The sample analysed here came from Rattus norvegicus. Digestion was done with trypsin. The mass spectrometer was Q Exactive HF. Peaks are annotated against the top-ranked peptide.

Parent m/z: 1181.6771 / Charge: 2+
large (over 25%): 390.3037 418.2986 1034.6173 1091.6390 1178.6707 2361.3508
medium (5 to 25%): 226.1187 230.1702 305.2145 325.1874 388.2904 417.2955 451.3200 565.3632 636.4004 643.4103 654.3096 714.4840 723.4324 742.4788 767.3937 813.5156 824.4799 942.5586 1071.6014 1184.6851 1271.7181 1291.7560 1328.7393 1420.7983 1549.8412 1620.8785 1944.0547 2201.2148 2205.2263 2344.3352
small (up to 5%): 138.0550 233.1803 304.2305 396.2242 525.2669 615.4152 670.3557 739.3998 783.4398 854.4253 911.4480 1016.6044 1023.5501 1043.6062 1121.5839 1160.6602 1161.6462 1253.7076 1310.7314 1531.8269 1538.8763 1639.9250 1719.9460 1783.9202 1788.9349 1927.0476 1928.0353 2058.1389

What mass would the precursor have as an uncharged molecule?
Using (m/z − 1.00728) × 2, the mass is 2361.340 Da.

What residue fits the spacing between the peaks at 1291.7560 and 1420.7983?
The separation is 129.0423, consistent with glutamate (E) at residue mass 129.0426.

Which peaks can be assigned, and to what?
m/z 451.3200: y1+
m/z 565.3632: y2+
m/z 636.4004: y3+
m/z 723.4324: y4+
m/z 824.4799: y5+
m/z 1034.6173: y7+
m/z 1091.6390: y8+
m/z 1178.6707: y9+
m/z 1291.7560: y10+
m/z 1420.7983: y11+
m/z 1549.8412: y12+
m/z 1620.8785: y13+
m/z 1719.9460: y14+
m/z 418.2986: b1+
m/z 643.4103: b3+
m/z 742.4788: b4+
m/z 813.5156: b5+
m/z 942.5586: b6+
m/z 1071.6014: b7+
m/z 1184.6851: b8+
m/z 1271.7181: b9+
m/z 1328.7393: b10+
m/z 1538.8763: b12+
m/z 1639.9250: b13+
m/z 1016.6044: y7-H2O+
m/z 1160.6602: y9-H2O+
m/z 1161.6462: y9-NH3+
m/z 1531.8269: y12-H2O+
m/z 1927.0476: y16-H2O+
m/z 1928.0353: y16-NH3+
m/z 1253.7076: b9-H2O+
m/z 1310.7314: b10-H2O+
m/z 390.3037: a1+
m/z 615.4152: a3+
m/z 714.4840: a4+
m/z 1043.6062: a7+
m/z 226.1187: internal-PQ
m/z 325.1874: internal-PQV
m/z 396.2242: internal-PQVA
m/z 525.2669: internal-PQVAE
m/z 654.3096: internal-PQVAEE
m/z 305.2145: tag ion

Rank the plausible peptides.
(+304.21)-LPQVAEEISGPLTSANK(+304.21) - almost certain

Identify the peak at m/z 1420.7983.
The ion observed at m/z 1420.7983 is y11+. It represents the last 11 residues (EISGPLTSANK), charge 1+.

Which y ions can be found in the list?
y1, y2, y3, y4, y5, y7, y8, y9, y10, y11, y12, y13 and y14.

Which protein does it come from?
Flotillin-1 (Flot1, Q9Z1E1), residues 361 to 377 (not unique: other genes encoding it, 1).

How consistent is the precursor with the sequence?
Calculated m/z 1181.6773 implies an error of -0.2 ppm.